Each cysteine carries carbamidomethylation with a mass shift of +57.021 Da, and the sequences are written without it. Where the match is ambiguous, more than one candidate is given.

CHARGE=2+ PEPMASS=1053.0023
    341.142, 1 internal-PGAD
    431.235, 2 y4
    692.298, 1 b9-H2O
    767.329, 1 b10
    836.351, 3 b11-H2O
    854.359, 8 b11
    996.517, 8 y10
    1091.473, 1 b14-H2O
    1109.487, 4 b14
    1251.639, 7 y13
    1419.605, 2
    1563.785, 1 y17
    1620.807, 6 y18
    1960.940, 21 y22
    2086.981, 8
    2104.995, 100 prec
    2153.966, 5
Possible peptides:
#1 GSPGADGPAGSPGTP[Oxidation]GPQGIAGQR	35%

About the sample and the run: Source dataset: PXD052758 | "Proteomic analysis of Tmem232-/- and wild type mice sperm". Sample from Mus musculus. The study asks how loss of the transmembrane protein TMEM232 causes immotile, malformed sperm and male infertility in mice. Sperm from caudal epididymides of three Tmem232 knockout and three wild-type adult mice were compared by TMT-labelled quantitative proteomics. The sample: material: sperm from caudal epididymis; time: 8 weeks old; multiplexed genotypes: Tmem232 knockout and wild type. Cleaved with trypsin. The mass spectrometer was timsTOF Pro. These are deconvoluted peaks, so an ion of higher charge, the precursor included, can appear at its 1+ m/z.